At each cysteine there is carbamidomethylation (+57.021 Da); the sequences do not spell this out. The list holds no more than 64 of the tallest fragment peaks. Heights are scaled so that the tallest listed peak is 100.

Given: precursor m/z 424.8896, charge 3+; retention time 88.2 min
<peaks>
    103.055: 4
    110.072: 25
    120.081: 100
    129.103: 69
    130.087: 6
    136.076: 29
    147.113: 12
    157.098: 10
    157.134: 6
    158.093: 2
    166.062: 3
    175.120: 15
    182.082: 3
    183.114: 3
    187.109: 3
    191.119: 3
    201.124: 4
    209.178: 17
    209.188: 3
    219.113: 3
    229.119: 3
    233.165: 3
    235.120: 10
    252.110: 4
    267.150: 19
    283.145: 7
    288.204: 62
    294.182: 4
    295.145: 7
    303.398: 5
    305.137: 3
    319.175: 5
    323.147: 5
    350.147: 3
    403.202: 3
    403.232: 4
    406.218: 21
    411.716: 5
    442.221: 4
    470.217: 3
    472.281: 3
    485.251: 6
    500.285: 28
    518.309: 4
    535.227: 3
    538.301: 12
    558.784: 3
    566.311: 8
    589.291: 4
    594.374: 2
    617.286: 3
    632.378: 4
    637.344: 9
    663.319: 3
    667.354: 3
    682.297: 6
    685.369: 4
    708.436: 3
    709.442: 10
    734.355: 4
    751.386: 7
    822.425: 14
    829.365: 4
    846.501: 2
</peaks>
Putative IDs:
#1 GVFFANHPDLR - 0.99
Mods: none | Elemental formula: C59H85N17O15 | Mass error: +4.6 ppm | Intensity explained: 67% | Bond coverage: 9 of 10 | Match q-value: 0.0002 | From protein: NADH dehydrogenase [ubiquinone] iron-sulfur protein 3, mitochondrial (ND-30, Q9VZU4)
Interpreted peaks: 175.120 y1+, 288.204 y2+, 403.232 y3+, 500.285 y4+, 637.344 y5+, 319.175 y5++, 751.386 y6+, 822.425 y7+, 411.716 y7++, 485.251 y8++, 558.784 y9++, 157.098 b2+, 158.093 y1-NH3+, 734.355 y6-NH3+, 403.202 y7-NH3++, 129.103 a2+, 191.119 FA-CO internal, 201.124 DL-CO internal, 219.113 FA internal, 229.119 DL internal, 235.120 HP internal, 252.110 NH internal, 267.150 FF-CO internal, 295.145 FF internal, 323.147 ANH internal, 350.147 HPD internal, 470.217 FANH internal, 110.072 H immonium, 120.081 F immonium

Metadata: The sample was taken from Drosophila melanogaster. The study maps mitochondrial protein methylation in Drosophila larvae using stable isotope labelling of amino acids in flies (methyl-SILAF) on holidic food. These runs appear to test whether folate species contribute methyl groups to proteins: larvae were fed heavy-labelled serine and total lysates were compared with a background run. Digest: trypsin. The technique used to fragment the peptides was HCD.